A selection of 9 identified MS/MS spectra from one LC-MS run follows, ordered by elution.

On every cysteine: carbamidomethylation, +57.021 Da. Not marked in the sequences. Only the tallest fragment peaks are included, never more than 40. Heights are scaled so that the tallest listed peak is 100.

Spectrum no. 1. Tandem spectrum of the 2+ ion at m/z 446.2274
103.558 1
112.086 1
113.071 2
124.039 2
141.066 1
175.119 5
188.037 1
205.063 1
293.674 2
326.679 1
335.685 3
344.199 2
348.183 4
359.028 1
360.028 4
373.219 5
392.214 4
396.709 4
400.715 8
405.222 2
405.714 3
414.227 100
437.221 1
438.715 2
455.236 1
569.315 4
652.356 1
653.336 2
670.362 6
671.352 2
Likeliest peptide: GM(+15.99)TGRPTR
Reliability: high
Runners-up: none in contention
Labelled peaks:
414.227  p-CH4SO++
670.362  y6-NH3
373.219  y3
175.119  y1
569.315  y5-NH3
335.685  y6-NH3++
344.199  y6++
653.336  b7-CH4SO
293.674  y5++
141.066  b2-CH4SO
455.236  b5-CH4SO
437.221  p-H2O++
112.086  immonium R-NH3
205.063  b2

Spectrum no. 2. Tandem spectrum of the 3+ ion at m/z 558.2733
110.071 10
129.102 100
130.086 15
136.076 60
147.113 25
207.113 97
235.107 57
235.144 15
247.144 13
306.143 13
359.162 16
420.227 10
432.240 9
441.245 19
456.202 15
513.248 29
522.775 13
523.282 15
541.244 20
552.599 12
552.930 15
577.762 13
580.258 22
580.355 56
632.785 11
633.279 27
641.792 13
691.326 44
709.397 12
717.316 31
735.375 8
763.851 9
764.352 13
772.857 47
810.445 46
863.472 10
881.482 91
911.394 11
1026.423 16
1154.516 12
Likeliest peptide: KYVQKDGHHCCLK
Reliability: high
Runners-up: none in contention
Labelled peaks:
129.102  y1-H2O
136.076  immonium Y
772.857  y12++
691.326  y11++
717.316  y5
633.279  y10-NH3++
147.113  y1
580.258  y4
1026.423  y8
359.162  y5++
456.202  y7++
130.086  y1-NH3
552.930  p-NH3+++ 13C
641.792  y10++
577.762  y9++
764.352  b12++ 13C
552.599  p-NH3+++
1154.516  y9
632.785  y10-H2O++
911.394  y7
420.227  y3
110.071  immonium H
763.851  b12++

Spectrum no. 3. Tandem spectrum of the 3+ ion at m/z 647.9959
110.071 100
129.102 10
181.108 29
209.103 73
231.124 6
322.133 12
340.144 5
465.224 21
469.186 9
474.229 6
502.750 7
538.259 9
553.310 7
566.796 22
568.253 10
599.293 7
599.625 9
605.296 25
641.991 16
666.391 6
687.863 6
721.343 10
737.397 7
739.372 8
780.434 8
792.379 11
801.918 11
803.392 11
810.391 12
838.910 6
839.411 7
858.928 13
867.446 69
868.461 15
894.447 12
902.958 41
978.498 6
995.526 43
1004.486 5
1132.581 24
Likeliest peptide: HAMEVNKHQSNISYRK
Reliability: high
Runners-up: none in contention
Labelled peaks:
110.071  immonium H
209.103  b2
867.446  y14++
995.526  y8
902.958  y15++
181.108  a2
1132.581  y9
566.796  y9++
465.224  b8-H2O++
641.991  p-H2O+++
858.928  y14-NH3++
810.391  b7
322.133  b3-H2O
894.447  y15-NH3++
801.918  y13++
792.379  b7-H2O
129.102  y1-H2O
568.253  b5
469.186  b4
538.259  b9++
780.434  y6
553.310  y4
737.397  y12++
687.863  y11++
978.498  y8-NH3
474.229  b8++
666.391  y5
340.144  b3

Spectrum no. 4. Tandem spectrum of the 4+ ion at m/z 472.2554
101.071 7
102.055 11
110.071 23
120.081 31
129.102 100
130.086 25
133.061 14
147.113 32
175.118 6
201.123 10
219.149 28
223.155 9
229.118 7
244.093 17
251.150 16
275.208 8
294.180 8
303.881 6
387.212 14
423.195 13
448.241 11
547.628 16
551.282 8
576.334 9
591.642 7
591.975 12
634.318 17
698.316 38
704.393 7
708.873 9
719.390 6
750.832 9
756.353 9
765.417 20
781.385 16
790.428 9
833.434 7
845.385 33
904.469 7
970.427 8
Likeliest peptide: IDQLNRELAEQKATEK
Reliability: high
Runners-up: none in contention
Labelled peaks:
129.102  y1-H2O
147.113  y1
130.086  y1-NH3
765.417  y13++
591.975  y15+++ 13C
448.241  y4
102.055  immonium E
201.123  a2
708.873  y12++
576.334  y5
591.642  y15+++
833.434  y7
904.469  y8
704.393  y6
229.118  b2
101.071  immonium Q

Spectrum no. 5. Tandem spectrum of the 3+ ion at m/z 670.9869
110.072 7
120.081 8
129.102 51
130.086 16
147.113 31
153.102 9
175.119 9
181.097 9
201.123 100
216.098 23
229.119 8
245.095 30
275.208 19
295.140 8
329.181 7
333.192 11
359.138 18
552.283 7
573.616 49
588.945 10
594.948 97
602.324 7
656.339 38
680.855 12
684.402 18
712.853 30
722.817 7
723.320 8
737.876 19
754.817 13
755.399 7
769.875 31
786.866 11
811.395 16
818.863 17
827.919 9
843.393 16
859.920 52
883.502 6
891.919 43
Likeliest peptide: DIPM(+15.99)NPM(+15.99)CIYRSPEKK
Reliability: fairly high
Runners-up: none in contention
Labelled peaks:
201.123  a2
594.948  y14+++
859.920  y14-CH4SO++
129.102  y1-H2O
891.919  y14++
769.875  y12++
147.113  y1
712.853  y11++
275.208  y2
737.876  y12-CH4SO++
359.138  PM(+15.99)N internal
130.086  y1-NH3
811.395  y13-CH4SO++
843.393  y13++
680.855  y11-CH4SO++
229.119  b2

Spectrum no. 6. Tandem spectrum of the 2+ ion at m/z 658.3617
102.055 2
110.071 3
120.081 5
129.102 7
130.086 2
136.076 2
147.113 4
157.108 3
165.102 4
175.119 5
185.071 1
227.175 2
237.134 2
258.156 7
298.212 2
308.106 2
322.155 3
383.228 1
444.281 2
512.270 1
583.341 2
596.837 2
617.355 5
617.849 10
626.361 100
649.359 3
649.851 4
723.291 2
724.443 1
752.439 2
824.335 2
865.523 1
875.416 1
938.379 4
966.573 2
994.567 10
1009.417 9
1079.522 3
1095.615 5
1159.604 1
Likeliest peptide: RPGVTAGILEM(+15.99)R
Reliability: fairly high
Runners-up: none in contention
Labelled peaks:
626.361  p-CH4SO++
994.567  b10
258.156  y2-CH4SO
175.119  y1
1095.615  y11-CH4SO
649.851  p-NH3++
157.108  y1-H2O
322.155  y2
649.359  p-H2O++
966.573  a10
237.134  b2-NH3
752.439  b8
102.055  immonium E
865.523  b9
724.443  a8
1159.604  y11

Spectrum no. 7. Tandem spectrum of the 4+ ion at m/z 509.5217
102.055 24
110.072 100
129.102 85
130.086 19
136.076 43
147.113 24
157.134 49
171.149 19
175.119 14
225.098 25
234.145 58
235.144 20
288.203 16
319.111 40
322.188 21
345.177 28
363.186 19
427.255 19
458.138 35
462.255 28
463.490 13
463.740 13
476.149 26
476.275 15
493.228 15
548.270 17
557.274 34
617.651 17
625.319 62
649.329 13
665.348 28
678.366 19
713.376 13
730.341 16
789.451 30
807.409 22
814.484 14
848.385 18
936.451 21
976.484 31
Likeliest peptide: ALHSFGIRDGDKIYVESK
Reliability: fairly high
Runners-up: none in contention
Labelled peaks:
110.072  immonium H
129.102  y1-H2O
625.319  y5
234.145  y2
157.134  a2
136.076  immonium Y
345.177  y3-H2O
462.255  y4
225.098  HS internal
147.113  y1
102.055  immonium E
322.188  b3
130.086  y1-NH3
363.186  y3
617.651  y16+++
463.490  y16++++
649.329  b12++
463.740  y16++++ 13C

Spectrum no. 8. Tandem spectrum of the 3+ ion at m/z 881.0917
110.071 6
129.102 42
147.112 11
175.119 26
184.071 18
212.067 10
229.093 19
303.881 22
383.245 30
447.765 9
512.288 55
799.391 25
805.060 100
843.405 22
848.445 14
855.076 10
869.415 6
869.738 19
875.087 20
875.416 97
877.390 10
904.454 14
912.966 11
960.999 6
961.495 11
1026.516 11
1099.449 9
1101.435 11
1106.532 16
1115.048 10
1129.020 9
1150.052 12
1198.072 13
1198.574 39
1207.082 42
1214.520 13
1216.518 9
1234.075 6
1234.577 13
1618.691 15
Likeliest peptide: NNPSCMLESSNRLDEEHRLIAR
Reliability: fairly high
Runners-up: none in contention
Labelled peaks:
805.060  y20+++
875.416  p-NH3+++
512.288  y8++
1207.082  y20++
383.245  y6++
175.119  y1
875.087  p-H2O+++
229.093  b2
1106.532  y18-NH3++
1618.691  b14
904.454  y15-NH3++
848.445  y14++
1198.072  y20-H2O++
1234.577  b21++ 13C
1150.052  y19-NH3++
912.966  y15++
1026.516  y17-NH3++
961.495  y16-NH3++ 13C
212.067  b2-NH3
1115.048  y18++
447.765  y7++
110.071  immonium H
960.999  y16-NH3++
1234.075  b21++

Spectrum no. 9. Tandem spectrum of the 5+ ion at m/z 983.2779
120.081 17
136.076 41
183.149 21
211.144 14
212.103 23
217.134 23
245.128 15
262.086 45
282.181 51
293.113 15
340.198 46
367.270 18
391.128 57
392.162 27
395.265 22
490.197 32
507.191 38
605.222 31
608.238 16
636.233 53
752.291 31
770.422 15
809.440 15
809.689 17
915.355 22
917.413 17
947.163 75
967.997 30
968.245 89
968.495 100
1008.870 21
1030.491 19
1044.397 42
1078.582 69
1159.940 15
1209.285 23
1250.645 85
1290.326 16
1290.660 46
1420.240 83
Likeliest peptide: M(+15.99)NEVDFYEPFM(+15.99)DEPIAIPNKPYTEEELVEFVKEHQRPTLR
Reliability: fairly high
Runners-up: none in contention
Labelled peaks:
1250.645  y20++
1420.240  y23++
947.163  y23+++
1078.582  y27+++
391.128  b3
636.233  PFM(+15.99)DE internal
282.181  PIA internal
1290.660  y32+++ 13C
340.198  PNK internal
262.086  b2
1044.397  b8
136.076  immonium Y
507.191  PFM(+15.99)D internal
490.197  b4
752.291  b6
605.222  b5
392.162  PFM(+15.99) internal
217.134  PF-CO internal
212.103  PN internal
915.355  b7
395.265  PIAI internal
183.149  PI-CO internal
120.081  immonium F
1290.326  y32+++
770.422  y12++
245.128  PF internal
1159.940  y29+++
293.113  YE internal
211.144  PI internal

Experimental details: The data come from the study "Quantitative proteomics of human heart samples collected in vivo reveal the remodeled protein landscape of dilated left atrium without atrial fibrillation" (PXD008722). The origin of the sample is Homo sapiens. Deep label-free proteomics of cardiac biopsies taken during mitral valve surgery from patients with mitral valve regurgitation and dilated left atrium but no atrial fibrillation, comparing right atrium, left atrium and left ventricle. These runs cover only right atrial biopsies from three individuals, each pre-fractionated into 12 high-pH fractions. Digestion was done with trypsin. The measurements used Q Exactive as the mass spectrometer and HCD for fragmentation.